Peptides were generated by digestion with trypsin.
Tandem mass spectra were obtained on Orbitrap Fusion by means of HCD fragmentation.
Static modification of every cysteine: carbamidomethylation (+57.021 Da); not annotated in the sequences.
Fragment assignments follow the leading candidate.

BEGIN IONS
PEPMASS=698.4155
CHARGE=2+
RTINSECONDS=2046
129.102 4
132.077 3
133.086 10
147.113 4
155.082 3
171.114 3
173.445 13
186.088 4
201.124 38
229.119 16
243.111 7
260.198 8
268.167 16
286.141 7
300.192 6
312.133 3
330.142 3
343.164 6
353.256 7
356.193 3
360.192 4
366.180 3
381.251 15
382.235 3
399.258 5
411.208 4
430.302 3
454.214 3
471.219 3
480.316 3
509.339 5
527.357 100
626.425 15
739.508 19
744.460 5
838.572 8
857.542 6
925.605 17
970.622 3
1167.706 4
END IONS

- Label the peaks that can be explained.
  147.113 y1 +K; 260.198 y2 +L; 430.302 y4 +GL; 527.357 y5 +P; 626.425 y6 +V; 739.508 y7 +L; 838.572 y8 +V; 925.605 y9 +S; 1167.706 y12 +GGQ; 229.119 b2 +DL; 286.141 b3 +G; 343.164 b4 +G; 471.219 b5 +Q; 129.102 y1-H2O; 201.124 a2; 155.082 int PG; 171.114 int LG; 186.088 int GQ; 243.111 int GGQ; 268.167 int PGL; 300.192 int SVL; 330.142 int GGQS; 356.193 int LGGQ; 381.251 int PGLL; 399.258 int SVLV

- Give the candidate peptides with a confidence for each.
  #1 DLGGQSVLVPGLLK [near certain]